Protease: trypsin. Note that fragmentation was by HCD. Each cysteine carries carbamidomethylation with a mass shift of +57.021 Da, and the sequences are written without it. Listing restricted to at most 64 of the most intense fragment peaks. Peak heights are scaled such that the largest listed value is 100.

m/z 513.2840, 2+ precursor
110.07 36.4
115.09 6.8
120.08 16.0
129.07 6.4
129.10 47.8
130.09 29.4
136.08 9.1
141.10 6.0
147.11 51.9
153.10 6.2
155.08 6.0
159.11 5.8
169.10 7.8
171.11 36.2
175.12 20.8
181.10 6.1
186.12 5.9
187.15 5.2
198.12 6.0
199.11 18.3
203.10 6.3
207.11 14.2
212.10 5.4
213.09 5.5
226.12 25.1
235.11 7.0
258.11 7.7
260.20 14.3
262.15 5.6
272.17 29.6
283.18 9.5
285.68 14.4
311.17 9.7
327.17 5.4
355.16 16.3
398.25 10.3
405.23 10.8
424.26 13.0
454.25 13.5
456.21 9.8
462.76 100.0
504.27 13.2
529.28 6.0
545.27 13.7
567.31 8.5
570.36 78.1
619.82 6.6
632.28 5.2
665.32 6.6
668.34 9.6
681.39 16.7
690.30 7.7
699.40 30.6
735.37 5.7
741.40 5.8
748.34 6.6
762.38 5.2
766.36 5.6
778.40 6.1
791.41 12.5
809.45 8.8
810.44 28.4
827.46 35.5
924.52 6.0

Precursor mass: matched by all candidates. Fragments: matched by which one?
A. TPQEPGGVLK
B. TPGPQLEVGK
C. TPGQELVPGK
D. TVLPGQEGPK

A fits best.

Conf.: 0.99
Peak assignments:
462.76  y9++
570.36  y6+
147.11  y1+
129.10  y1-H2O+
171.11  a2+
827.46  y8+
699.40  y7+
130.09  y1-NH3+
810.44  y8-NH3+
226.12  internal-PQ
199.11  b2+
681.39  y7-H2O+
355.16  internal-PQE
285.68  y6++
260.20  y2+
454.25  y9-NH3++
504.27  precursor-H2O++
424.26  internal-PGGVL
405.23  y8-H2O++
456.21  b4+
311.17  internal-PGGV
809.45  y8-H2O+
258.11  internal-QE
181.10  b2-H2O+
924.52  y9+
155.08  internal-PG
198.12  internal-PQ-CO
212.10  internal-PGG
327.17  b3+